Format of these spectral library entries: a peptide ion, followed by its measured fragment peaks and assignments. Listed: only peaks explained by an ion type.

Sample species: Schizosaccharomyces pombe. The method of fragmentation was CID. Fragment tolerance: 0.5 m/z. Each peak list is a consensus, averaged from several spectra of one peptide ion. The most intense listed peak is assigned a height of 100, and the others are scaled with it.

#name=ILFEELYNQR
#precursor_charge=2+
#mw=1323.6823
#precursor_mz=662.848
199.3 = 8 a2
227.1 = 12 b2
303.3 = 13 y2
374.3 = 9 b3
417.3 = 78 y3
418.3 = 13 y3 isotope
503.4 = 10 b4
550.0 = 59 y8(2+)
580.3 = 100 y4
581.4 = 22 y4 isotope
632.3 = 29 b5
633.4 = 11 b5 isotope
653.6 = 54 p-H2O(2+)
693.4 = 49 y5
694.5 = 11 y5 isotope
717.5 = 8 a6
727.4 = 10 b6-H2O
745.3 = 46 b6
746.3 = 16 b6 isotope
805.5 = 7 y6-NH3
822.4 = 44 y6
823.3 = 15 y6 isotope
908.4 = 47 b7
909.5 = 19 b7 isotope
951.4 = 36 y7
952.4 = 9 y7 isotope
1022.6 = 12 b8
1081.4 = 8 y8-NH3
1098.4 = 66 y8
1150.5 = 12 b9
How sure: 0.99

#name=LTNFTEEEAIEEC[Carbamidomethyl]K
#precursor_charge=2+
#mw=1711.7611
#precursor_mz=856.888
307.1 = 18 y2
418.2 = 21 y3-H2O
436.3 = 18 y3
448.3 = 7 a4
476.2 = 8 b4
547.2 = 26 y4-H2O
548.3 = 5 y4-H2O isotope
559.3 = 7 b5-H2O
565.3 = 100 y4
566.3 = 11 y4 isotope
577.3 = 5 b5
678.3 = 39 y5
688.3 = 12 b6-H2O
706.3 = 9 b6
740.9 = 19 y12-H2O(2+)
749.4 = 57 y6
750.3 = 14 y6 isotope
800.4 = 11 y13(2+)
817.3 = 11 b7-H2O
835.5 = 11 b7
848.0 = 24 p-H2O(2+)
878.4 = 25 y7
879.4 = 6 y7 isotope
946.3 = 8 b8-H2O
947.4 = 9 b8-NH3
964.3 = 11 b8
989.5 = 8 y8-H2O
1007.4 = 43 y8
1008.4 = 11 y8 isotope
1035.4 = 23 b9
1036.3 = 7 b9 isotope
1118.5 = 8 y9-H2O
1136.5 = 40 y9
1137.4 = 10 y9 isotope
1148.4 = 49 b10
1149.5 = 13 b10 isotope
1219.4 = 8 y10-H2O
1237.5 = 64 y10
1238.5 = 17 y10 isotope
1259.6 = 10 b11-H2O
1260.4 = 8 b11-H2O isotope
1277.5 = 25 b11
1278.6 = 9 b11 isotope
1384.5 = 18 y11
1385.5 = 6 y11 isotope
1406.5 = 10 b12
1407.7 = 5 b12 isotope
1498.6 = 10 y12
1499.7 = 6 y12 isotope
1548.7 = 5 b13-H2O
1566.6 = 9 b13
1567.5 = 5 b13 isotope
How sure: 0.99

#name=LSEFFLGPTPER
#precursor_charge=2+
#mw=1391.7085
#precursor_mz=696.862
401.3 = 14 y3
581.3 = 3 y5-H2O
599.3 = 47 y5
600.4 = 7 y5 isotope
606.3 = 18 b5-H2O
607.3 = 4 b5-H2O isotope
624.4 = 12 b5
656.3 = 100 y6
657.4 = 16 y6 isotope
719.4 = 18 b6-H2O
720.5 = 4 b6-H2O isotope
737.3 = 20 b6
738.4 = 5 b6 isotope
769.4 = 29 y7
770.4 = 6 y7 isotope
776.4 = 9 b7-H2O
777.4 = 4 b7-H2O isotope
794.4 = 15 b7
795.5 = 4 b7 isotope
916.4 = 18 y8
917.5 = 4 y8 isotope
974.5 = 6 b9-H2O
992.5 = 9 b9
1063.6 = 7 y9
1064.6 = 3 y9 isotope
How sure: 0.99